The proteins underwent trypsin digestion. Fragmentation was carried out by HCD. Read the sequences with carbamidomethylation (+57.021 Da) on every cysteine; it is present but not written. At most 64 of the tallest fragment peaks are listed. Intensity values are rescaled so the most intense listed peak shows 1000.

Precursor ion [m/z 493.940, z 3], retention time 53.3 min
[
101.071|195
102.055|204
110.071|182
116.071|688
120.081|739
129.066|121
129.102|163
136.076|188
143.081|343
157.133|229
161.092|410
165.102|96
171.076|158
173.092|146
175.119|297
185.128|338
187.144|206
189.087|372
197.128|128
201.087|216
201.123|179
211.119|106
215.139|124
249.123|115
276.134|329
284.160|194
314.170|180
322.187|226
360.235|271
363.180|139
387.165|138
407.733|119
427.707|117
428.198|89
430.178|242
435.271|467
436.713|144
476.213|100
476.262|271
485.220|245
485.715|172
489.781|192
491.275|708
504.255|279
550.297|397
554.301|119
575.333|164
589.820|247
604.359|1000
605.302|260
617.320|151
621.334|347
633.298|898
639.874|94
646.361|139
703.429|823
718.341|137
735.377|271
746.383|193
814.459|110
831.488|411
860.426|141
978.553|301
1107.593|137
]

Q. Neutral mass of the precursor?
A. M = (m/z − 1.00728) × 3 = 1478.798 Da.

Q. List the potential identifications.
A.
#1 STLAEFQVIMGRK (0.90)

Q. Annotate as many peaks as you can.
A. 360.235 is y3; 491.275 is y4; 604.359 is y5; 703.429 is y6; 831.488 is y7; 978.553 is y8; 489.781 is y8 2+; 1107.593 is y9; 554.301 is y9 2+; 589.820 is y10 2+; 646.361 is y11 2+; 189.087 is b2; 129.102 is y1-H2O; 814.459 is y7-NH3; 407.733 is y7-NH3 2+; 171.076 is b2-H2O; 284.160 is b3-H2O; 161.092 is a2; 314.170 is int. LAE; 476.213 is int. AEFQ; 101.071 is Q immonium; 102.055 is E immonium; 120.081 is F immonium